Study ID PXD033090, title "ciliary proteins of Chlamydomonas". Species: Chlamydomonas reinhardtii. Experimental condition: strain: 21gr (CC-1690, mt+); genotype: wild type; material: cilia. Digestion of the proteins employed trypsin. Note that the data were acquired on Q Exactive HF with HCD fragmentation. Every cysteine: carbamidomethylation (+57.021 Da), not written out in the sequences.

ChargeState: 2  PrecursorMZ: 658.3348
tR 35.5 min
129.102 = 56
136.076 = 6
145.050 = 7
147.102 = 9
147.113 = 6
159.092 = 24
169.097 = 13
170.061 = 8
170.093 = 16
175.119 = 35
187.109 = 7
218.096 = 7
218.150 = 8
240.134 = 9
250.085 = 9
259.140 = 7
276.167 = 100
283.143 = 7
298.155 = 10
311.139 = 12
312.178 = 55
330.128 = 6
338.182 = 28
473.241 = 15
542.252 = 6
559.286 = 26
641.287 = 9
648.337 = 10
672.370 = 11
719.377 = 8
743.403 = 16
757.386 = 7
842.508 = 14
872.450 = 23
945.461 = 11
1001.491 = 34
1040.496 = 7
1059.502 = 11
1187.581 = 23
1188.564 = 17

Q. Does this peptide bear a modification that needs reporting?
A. No modification to report.

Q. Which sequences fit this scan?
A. KWEEALPADTR
Confidence: 99%

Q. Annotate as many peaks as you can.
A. 159.092 is immonium W | 169.097 is int(PA) | 175.119 is y_1 | 259.140 is y_2-NH3 | 276.167 is y_2 | 298.155 is b_2-NH3 | 330.128 is int(EEA) | 542.252 is y_5-NH3 | 559.286 is y_5 | 672.370 is y_6 | 743.403 is y_7 | 757.386 is b_6 | 872.450 is y_8 | 1001.491 is y_9 | 1040.496 is b_9 | 1187.581 is y_10

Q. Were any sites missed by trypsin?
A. Yes: after K1 (1 in all).

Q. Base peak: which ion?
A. m/z 276.167 is y_2: the last 2 residues (TR), charge 1+.

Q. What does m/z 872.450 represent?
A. Ion y_8 is the peak at m/z 872.450: the last 8 residues (EALPADTR), charge 1+.